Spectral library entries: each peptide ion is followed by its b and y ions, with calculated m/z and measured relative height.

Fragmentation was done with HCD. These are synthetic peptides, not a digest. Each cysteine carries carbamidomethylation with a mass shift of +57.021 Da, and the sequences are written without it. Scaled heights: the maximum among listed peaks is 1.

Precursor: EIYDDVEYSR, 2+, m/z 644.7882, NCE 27
175.119;0.391 (y1)
243.134;0.439 (b2)
262.151;0.201 (y2)
425.214;0.258 (y3)
523.725;0.178 (y8++)
554.257;0.606 (y4)
653.325;0.387 (y5)
768.352;0.604 (y6)
883.379;0.705 (y7)
1046.443;1.000 (y8)

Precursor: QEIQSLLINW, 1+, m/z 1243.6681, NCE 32
258.108;0.567 (b2)
371.193;1.000 (b3)
499.251;0.421 (b4)
586.283;0.443 (b5)
699.367;0.516 (b6)
812.451;0.438 (b7)

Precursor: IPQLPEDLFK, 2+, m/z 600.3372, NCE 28
147.113;0.038 (y1)
211.144;0.049 (b2)
294.181;0.030 (y2)
339.203;0.127 (b3)
374.697;0.031 (y6++)
407.265;0.038 (y3)
452.287;0.067 (b4)
495.269;0.023 (y8++)
522.292;0.020 (y4)
543.795;1.000 (y9++)
651.335;0.006 (y5)
748.388;0.287 (y6)
793.409;0.029 (b7)
861.472;0.146 (y7)
906.493;0.017 (b8)
989.530;0.086 (y8)
1053.562;0.008 (b9)
1086.583;0.048 (y9)

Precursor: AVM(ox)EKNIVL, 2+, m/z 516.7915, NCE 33
132.102;0.314 (y1)
171.113;0.294 (b2)
231.170;0.201 (y2)
318.148;0.153 (b3)
345.168;0.061 (b6++)
401.710;0.065 (b7++)
447.191;0.107 (b4)
575.286;0.243 (b5)
586.392;0.037 (y5)
689.329;0.845 (b6)
715.435;0.019 (y6)
802.413;1.000 (b7)
862.470;0.125 (y7)
901.481;0.081 (b8)

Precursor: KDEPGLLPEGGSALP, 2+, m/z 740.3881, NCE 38
116.071;1.000 (y1)
229.155;0.148 (y2)
244.129;0.074 (b2)
373.172;0.121 (b3)
470.225;0.027 (b4)
527.246;0.033 (b5)
547.280;0.022 (b11++)
640.330;0.203 (b6)
753.414;0.671 (b7)
850.467;0.020 (b8)
979.509;0.064 (b9)
1036.531;0.018 (b10)
1093.552;0.048 (b11)
1180.584;0.032 (b12)
1251.622;0.100 (b13)

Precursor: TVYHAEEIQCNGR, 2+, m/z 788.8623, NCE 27
175.119;0.019 (y1)
201.123;0.151 (b2)
232.140;0.027 (y2)
346.183;0.032 (y3)
364.187;0.037 (b3)
501.246;0.231 (b4)
506.214;0.094 (y4)
572.283;0.213 (b5)
607.273;0.860 (y10++)
634.273;0.162 (y5)
688.804;1.000 (y11++)
701.325;0.099 (b6)
738.338;0.048 (y12++)
747.357;0.145 (y6)
830.368;0.102 (b7)
876.399;0.221 (y7)
943.452;0.064 (b8)
1005.442;0.506 (y8)
1071.510;0.059 (b9)
1076.479;0.739 (y9)
1213.538;0.265 (y10)
1376.601;0.126 (y11)

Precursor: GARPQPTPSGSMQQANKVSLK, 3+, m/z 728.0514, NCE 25
147.113;0.399 (y1)
260.197;0.241 (y2)
285.167;0.318 (b3)
347.229;0.446 (y3)
354.693;0.391 (b7++)
446.297;0.159 (y4)
508.298;0.164 (y9++)
510.278;0.451 (b5)
518.762;0.314 (b11++)
573.819;0.198 (y10++)
584.282;0.310 (b12++)
617.335;0.186 (y11++)
648.312;0.391 (b13++)
708.379;1.000 (b7)
712.341;0.441 (b14++)
737.888;0.232 (y14++)
747.860;0.375 (b15++)
759.472;0.439 (y7)
887.531;0.365 (y8)
918.463;0.254 (b18++)
949.485;0.290 (b10)
949.494;0.290 (y18++)
1015.589;0.263 (y9)
1018.521;0.595 (b20++)
1036.517;0.376 (b11)

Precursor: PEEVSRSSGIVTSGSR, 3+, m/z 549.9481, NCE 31
175.119;0.038 (y1)
227.103;0.182 (b2)
254.130;0.011 (y5++)
303.664;0.010 (y6++)
319.172;0.031 (y3)
349.677;0.007 (b6++)
356.145;0.088 (b3)
393.193;0.019 (b7++)
406.204;0.125 (y4)
455.214;0.016 (b4)
465.220;0.073 (b9++)
507.252;0.319 (y5)
521.762;0.098 (b10++)
553.799;0.007 (y11++)
571.296;0.039 (b11++)
597.315;0.150 (y12++)
606.321;0.185 (y6)
621.820;0.008 (b12++)
646.849;0.230 (y13++)
711.371;1.000 (y14++)
719.405;0.009 (y7)
775.892;0.998 (y15++)
785.379;0.022 (b7)
863.458;0.009 (y9)
929.432;0.110 (b9)
950.490;0.019 (y10)
1042.516;0.108 (b10)
1141.585;0.016 (b11)

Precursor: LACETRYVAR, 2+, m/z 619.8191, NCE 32
175.119;1.000 (y1)
185.128;0.256 (b2)
246.156;0.098 (y2)
332.698;0.045 (y5++)
345.159;0.131 (b3)
345.224;0.115 (y3)
383.222;0.580 (y6++)
447.743;0.085 (y7++)
508.288;0.245 (y4)
527.759;0.142 (y8++)
563.277;0.218 (y9++)
731.350;0.116 (b6)
765.437;0.048 (y6)
894.414;0.076 (b7)
993.482;0.203 (b8)
1054.510;0.042 (y8)
1064.519;0.567 (b9)